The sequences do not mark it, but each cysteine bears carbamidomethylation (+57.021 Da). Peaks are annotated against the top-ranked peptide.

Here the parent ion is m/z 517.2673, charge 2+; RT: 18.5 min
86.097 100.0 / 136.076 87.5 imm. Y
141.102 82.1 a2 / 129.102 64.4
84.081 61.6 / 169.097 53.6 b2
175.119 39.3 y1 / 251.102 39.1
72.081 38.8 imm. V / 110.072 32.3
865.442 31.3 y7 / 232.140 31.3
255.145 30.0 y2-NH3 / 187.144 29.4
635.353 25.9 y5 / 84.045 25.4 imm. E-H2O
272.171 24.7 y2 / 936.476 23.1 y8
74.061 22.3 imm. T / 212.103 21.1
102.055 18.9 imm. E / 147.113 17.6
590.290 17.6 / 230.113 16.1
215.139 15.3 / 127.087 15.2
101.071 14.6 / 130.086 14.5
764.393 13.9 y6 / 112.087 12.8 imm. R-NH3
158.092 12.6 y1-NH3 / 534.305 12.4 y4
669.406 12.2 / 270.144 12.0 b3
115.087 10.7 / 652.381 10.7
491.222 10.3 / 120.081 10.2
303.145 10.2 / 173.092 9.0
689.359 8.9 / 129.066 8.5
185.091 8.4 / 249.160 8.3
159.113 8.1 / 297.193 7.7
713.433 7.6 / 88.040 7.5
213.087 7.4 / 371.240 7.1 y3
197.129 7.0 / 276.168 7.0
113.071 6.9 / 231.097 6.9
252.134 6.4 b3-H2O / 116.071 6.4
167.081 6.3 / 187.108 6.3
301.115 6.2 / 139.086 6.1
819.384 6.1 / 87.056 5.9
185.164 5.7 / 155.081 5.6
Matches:
  PATETYVPR 99%
Molecular formula: C46H72N12O15
Intensity explained: 45%
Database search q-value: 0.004
Measured neutral mass: 1032.520 Da
Residues whose order the peaks leave open: none

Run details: Enzyme: trypsin. Spectra were acquired by HCD fragmentation.